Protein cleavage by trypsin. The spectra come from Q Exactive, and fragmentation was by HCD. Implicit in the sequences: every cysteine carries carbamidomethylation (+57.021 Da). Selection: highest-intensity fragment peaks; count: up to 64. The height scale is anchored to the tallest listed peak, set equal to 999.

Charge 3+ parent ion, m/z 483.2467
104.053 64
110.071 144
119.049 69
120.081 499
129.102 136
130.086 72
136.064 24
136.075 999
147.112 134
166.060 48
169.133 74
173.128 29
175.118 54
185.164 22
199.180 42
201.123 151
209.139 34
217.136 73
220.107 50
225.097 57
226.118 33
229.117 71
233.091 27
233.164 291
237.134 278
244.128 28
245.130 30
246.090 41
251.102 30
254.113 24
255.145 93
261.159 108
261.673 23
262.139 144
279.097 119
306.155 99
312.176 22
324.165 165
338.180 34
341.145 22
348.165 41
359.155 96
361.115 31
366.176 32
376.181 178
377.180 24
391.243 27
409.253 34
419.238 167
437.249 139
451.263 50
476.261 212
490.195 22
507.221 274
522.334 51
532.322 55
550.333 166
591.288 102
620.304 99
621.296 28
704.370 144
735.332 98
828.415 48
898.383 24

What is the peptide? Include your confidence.
VHSLIYDIMNDK
Match confidence: secure, 99%

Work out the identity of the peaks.
mz,ion
104.053,Imm-M
110.071,Imm-H
129.102,y1-H2O
130.086,y1-NH3
136.075,Imm-Y
147.112,y1
173.128,int SL-CO
201.123,int SL
209.139,a2
217.136,int IM-CO
225.097,int HS
229.117,int DI
237.134,b2
244.128,y2-H2O
245.130,int IM
246.090,int MN
251.102,int YD-CO
254.113,y4++
262.139,y2
279.097,int YD
306.155,b3-H2O
324.165,b3
338.180,int HSL
359.155,y3-NH3
361.115,int MND
376.181,y3
409.253,a4
419.238,b4-H2O
437.249,b4
451.263,int HSLI
490.195,y4-NH3
507.221,y4
522.334,a5
532.322,b5-H2O
550.333,b5
620.304,y5
735.332,y6
828.415,b7